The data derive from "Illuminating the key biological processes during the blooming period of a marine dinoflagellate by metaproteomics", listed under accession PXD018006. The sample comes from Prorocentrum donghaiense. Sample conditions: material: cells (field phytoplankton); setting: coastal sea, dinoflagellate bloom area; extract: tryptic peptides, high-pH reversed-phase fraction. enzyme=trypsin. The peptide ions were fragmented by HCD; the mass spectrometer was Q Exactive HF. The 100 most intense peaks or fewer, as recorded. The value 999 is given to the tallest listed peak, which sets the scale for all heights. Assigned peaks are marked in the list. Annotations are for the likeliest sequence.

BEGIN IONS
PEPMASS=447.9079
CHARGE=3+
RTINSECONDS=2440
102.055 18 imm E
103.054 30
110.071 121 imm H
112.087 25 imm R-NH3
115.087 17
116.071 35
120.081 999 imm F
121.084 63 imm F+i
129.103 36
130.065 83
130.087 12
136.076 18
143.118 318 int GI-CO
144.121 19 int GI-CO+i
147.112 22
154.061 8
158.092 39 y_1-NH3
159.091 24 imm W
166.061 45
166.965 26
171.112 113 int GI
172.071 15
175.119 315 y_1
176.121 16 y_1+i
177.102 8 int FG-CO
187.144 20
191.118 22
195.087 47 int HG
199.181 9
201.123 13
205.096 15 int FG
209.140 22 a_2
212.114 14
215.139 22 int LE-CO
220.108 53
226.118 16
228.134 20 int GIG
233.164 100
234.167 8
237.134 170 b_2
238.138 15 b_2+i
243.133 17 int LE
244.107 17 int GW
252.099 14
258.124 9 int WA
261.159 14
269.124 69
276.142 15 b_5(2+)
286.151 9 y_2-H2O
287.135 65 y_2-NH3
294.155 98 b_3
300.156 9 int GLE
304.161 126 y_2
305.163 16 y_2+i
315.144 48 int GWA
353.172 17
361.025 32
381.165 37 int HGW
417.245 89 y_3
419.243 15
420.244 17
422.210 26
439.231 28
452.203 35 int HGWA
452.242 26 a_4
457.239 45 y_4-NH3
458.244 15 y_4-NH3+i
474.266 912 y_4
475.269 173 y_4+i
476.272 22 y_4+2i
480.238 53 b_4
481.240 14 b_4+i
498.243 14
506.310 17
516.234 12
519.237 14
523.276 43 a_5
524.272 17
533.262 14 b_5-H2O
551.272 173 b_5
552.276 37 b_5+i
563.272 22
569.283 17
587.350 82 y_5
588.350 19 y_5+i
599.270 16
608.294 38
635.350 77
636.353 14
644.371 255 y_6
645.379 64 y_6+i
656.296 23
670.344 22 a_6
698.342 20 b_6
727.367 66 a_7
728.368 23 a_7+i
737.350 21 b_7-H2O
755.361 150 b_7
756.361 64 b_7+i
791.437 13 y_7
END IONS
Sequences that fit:
- VHGWAFGIGLER (firm)
Elemental formula: C63H92N18O15; Theoretical neutral mass: 1340.6990 Da; Error: +2.2 ppm; Explained intensity: 83%; Backbone bonds with an ion: 10 of 11; Source protein: FDX-ACB domain-containing protein (PCOR1329_LOCUS48550, A0ABN9ULJ9)